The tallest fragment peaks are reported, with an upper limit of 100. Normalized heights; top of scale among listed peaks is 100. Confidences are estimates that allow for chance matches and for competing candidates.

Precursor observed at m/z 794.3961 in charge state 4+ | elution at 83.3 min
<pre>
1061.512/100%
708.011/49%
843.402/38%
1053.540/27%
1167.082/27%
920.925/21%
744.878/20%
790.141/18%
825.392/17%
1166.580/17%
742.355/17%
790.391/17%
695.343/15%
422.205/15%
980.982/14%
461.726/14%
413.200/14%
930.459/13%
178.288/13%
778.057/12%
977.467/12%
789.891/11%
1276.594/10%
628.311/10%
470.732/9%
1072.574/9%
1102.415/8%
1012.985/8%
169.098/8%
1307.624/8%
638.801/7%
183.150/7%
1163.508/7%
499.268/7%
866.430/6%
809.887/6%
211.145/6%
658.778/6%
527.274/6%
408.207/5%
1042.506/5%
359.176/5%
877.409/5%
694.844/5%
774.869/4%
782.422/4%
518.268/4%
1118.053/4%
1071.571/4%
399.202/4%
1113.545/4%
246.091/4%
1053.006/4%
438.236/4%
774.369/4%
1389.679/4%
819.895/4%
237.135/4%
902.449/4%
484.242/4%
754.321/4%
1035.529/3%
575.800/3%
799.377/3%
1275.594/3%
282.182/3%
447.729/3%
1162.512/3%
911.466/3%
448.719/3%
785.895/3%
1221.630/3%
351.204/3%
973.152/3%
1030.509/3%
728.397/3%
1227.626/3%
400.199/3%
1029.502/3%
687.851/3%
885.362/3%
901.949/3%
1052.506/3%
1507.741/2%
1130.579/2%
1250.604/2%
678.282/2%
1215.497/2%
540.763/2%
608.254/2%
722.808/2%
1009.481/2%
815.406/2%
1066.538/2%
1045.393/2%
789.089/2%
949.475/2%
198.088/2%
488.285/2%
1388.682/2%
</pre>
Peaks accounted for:
169.098	int. PA
183.150	int. PL-CO
211.145	int. PL
237.135	b2
282.182	int. LPA
400.199	b3
413.200	b7-H2O++
422.205	b7++
461.726	b8-H2O++
470.732	b8++
484.242	int. PAISD
488.285	y4
499.268	b4
518.268	b9-H2O++
527.274	b9++
575.800	b10++
628.311	b5
708.011	y19+++
742.355	b6
778.057	y21+++
782.422	y6
789.891	p-H2O++++
790.141	p-NH3++++
790.391	p-NH3++++ 13C
815.406	a7
819.895	y14++
825.392	b7-H2O
843.402	b7
877.409	y15++
911.466	y7
920.925	y16++
977.467	y17++
1012.985	y18++
1035.529	b9-H2O
1042.506	y8
1052.506	y19-H2O++
1053.006	y19-NH3++
1053.540	b9
1061.512	y19++
1113.545	y9
1118.053	y20++
1166.580	y21++
1167.082	y21++ 13C
1221.630	b11
1250.604	y10
1307.624	y11
1507.741	y13
Putative peptide: HVYVENTPLPAISDMSIGHAMEFFNNLK, probability 99%
Mass error: +7.5 ppm; Cleavages seen: 21 of 27; Protein match: UvrABC system protein A (uvrA, Q8X5U9); Organism: Escherichia coli; Measured neutral mass: 3173.555 Da; Order not fixed by the main ion series: H1-V2, S16-I17, N25-K28

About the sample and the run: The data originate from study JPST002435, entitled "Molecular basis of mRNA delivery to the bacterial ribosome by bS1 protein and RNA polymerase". Sample from Escherichia coli. The sample: fraction: peptide SEC fraction 7. The proteins were cleaved with trypsin. Peptides were fragmented with HCD and the spectra were recorded on Orbitrap Fusion Lumos.